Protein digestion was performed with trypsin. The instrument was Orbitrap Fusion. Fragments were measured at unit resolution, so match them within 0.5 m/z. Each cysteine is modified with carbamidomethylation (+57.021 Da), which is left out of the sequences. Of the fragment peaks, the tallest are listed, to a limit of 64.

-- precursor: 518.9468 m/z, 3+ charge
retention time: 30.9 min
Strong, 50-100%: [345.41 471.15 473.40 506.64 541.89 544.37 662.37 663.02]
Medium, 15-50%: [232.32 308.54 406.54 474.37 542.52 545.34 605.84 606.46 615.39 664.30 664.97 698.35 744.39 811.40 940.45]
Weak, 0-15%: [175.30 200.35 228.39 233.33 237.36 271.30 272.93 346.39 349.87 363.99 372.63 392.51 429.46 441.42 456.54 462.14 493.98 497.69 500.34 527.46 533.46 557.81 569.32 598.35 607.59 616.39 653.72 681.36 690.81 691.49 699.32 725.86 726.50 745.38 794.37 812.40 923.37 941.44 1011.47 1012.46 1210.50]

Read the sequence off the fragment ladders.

Converting the precursor at m/z 518.9468 (3+) to neutral mass gives 1553.819 Da.

The y ladder begins at 19.018 (water plus a proton) and is read from the C-terminus:
y1 175.30: +156.28 = R
y2 232.32: +57.02 = G
y3 345.41: +113.09 = L/I
y4 473.40: +127.99 = K/Q
y5 544.37: +70.97 = A
y6 615.39: +71.02 = A
y7 744.39: +129.00 = E
Gap between the last y ion and the whole peptide (MH+): 810.44 = residues not identified by this step

b ladder, starting at 1.007 for a proton, read from the N-terminus:
b? 441.42: +440.41 = residues not identified by this step
b? 569.32: +127.90 = K/Q
b? 698.35: +129.03 = E
b? 811.40: +113.05 = L/I
b? 940.45: +129.05 = E
b? 1011.47: +71.02 = A
b? 1210.50: +199.03 = possibly A + K/Q
From: last b ion; to: whole peptide (MH+ - H2O); difference: 326.32 = perhaps Y + Y

Together the steps give <gap 440.41>(K/Q)ELEAA(K/Q)LGR, with each open stretch written as its mass. Any L could be I.

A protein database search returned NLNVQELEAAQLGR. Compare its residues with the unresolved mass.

NLNV accounts for the 440.41 gap (calc. 440.238).
Whole peptide: calculated 1553.816 Da, measured 1553.819.

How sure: confident, 99%
Peaks accounted for:
mz,ion
175.30,y1
228.39,b2 or y4-H2O(2+)
232.32,y2
237.36,y4(2+)
272.93,y5(2+)
308.54,y6(2+)
345.41,y3
372.63,y7(2+)
406.54,b7(2+)
429.46,y8(2+)
441.42,b4
471.15,b8(2+)
473.40,y4
474.37,y4 iso1
493.98,y9(2+)
506.64,b9(2+)
541.89,b10(2+)
544.37,y5
545.34,y5 iso1
557.81,y10(2+)
569.32,b5
605.84,b11(2+)
615.39,y6
616.39,y6 iso1
662.37,b12(2+)
664.30,y12(2+)
681.36,b6-NH3
690.81,b13(2+)
698.35,b6
699.32,b6 iso1
726.50,y7-H2O
744.39,y7
745.38,y7 iso1
811.40,b7
812.40,b7 iso1
940.45,b8
941.44,b8 iso1
1011.47,b9
1012.46,b9 iso1
1210.50,b11